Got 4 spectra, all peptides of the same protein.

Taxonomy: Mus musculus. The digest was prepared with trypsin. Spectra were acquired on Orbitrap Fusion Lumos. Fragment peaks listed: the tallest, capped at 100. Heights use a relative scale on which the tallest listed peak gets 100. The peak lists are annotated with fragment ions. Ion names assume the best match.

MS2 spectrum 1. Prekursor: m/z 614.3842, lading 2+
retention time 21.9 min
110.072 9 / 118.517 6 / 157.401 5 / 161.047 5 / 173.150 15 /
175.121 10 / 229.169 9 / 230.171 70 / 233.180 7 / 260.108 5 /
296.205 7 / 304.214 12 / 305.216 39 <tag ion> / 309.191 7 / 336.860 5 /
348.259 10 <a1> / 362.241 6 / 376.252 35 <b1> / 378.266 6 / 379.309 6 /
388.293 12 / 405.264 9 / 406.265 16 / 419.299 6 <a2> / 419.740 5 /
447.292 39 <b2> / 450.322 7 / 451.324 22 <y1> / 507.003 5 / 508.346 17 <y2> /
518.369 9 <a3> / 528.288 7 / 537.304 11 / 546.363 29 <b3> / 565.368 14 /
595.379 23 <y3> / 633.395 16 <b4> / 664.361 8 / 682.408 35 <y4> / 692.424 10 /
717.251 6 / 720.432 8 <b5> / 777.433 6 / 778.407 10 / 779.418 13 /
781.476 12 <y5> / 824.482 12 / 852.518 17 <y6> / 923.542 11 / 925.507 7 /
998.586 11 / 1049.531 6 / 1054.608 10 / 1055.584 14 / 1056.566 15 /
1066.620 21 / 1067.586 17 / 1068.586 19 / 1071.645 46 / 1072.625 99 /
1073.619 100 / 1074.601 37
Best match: (+304.21)-AAVSSGK(+304.21) [99%]

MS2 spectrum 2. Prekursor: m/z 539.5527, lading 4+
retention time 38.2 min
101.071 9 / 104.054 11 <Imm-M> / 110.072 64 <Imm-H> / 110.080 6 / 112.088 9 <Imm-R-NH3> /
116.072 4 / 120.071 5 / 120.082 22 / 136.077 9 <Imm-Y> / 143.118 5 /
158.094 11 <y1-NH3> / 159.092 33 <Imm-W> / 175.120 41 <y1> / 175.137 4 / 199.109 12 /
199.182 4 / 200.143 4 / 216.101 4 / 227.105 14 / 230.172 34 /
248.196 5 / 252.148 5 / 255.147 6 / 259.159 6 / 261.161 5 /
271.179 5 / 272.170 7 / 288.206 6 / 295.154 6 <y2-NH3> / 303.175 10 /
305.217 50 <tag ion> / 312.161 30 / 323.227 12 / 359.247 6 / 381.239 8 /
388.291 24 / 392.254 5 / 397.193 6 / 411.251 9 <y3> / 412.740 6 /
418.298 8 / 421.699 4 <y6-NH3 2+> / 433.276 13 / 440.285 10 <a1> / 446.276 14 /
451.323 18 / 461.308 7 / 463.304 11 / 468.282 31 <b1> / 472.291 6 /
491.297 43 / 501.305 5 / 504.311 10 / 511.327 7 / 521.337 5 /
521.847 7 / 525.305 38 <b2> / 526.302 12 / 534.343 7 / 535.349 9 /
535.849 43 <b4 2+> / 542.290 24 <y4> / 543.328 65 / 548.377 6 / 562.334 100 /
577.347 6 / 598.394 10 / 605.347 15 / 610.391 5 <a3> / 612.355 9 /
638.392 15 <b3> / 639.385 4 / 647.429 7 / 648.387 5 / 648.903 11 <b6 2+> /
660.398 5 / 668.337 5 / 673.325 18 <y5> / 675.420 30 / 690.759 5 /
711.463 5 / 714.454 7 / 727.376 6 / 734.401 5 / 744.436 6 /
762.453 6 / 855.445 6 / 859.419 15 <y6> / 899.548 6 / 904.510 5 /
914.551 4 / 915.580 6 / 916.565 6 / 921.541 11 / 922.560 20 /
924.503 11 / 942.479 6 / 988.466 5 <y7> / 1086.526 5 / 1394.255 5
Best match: (+304.21)-YGIK(+304.21)PEWMMVHR [99%]

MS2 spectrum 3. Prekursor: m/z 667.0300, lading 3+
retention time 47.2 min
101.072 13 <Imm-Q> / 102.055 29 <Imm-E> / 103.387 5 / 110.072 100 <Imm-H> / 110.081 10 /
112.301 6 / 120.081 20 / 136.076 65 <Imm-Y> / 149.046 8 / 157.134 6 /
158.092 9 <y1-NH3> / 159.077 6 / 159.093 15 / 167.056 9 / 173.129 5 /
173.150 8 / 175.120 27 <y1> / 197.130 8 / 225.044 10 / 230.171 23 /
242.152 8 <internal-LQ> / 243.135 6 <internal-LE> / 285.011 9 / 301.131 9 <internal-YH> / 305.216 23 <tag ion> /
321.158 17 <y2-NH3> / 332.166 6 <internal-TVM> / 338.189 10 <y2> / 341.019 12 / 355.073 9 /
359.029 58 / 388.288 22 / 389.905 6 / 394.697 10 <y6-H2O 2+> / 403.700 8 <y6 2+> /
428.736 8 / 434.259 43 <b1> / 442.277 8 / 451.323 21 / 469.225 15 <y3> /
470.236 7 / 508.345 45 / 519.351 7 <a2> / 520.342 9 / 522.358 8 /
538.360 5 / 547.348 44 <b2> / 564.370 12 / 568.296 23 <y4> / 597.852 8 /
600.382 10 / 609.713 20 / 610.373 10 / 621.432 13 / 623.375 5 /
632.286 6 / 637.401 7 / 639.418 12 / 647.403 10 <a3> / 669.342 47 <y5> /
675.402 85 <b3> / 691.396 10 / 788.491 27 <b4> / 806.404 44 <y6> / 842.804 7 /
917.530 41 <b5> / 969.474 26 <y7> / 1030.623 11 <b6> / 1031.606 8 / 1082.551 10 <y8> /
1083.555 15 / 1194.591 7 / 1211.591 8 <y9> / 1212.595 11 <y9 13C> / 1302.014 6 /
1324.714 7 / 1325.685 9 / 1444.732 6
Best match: (+304.21)-ELQLELYHTVMYR [99%]

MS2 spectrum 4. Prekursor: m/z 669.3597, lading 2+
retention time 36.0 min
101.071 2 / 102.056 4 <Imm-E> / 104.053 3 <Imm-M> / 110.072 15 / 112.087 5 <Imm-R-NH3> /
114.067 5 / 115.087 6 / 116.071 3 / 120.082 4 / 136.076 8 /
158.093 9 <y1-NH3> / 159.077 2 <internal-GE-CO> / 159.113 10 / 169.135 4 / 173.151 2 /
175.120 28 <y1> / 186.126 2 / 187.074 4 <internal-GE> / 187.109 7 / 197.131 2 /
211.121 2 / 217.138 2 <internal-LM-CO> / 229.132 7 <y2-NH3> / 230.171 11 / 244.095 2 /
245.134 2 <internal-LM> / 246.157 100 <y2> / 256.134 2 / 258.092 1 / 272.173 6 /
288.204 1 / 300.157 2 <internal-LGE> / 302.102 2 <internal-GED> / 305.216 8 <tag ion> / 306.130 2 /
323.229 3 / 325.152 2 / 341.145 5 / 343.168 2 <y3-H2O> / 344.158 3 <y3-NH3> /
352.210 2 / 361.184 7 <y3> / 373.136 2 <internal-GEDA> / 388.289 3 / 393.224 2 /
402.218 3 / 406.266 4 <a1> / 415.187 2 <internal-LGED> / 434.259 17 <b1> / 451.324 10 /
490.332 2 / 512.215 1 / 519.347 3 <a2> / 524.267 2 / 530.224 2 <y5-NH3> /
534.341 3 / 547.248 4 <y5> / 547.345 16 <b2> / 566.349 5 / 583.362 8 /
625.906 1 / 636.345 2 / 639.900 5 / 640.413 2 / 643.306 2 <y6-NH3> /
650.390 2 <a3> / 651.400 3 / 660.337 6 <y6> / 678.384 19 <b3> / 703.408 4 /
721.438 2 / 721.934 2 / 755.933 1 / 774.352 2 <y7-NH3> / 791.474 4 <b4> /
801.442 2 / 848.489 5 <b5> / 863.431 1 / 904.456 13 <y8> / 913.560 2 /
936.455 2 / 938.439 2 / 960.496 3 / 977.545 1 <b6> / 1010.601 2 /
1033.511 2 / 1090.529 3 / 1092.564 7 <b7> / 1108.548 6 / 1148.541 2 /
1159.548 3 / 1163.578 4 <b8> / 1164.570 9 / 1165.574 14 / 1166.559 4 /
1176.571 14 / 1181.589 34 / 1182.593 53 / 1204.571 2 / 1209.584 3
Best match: (+304.21)-ELMLGEDAR [99%]

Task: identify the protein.
Chromodomain-helicase-DNA-binding protein 5 (Chd5, A2A8L1).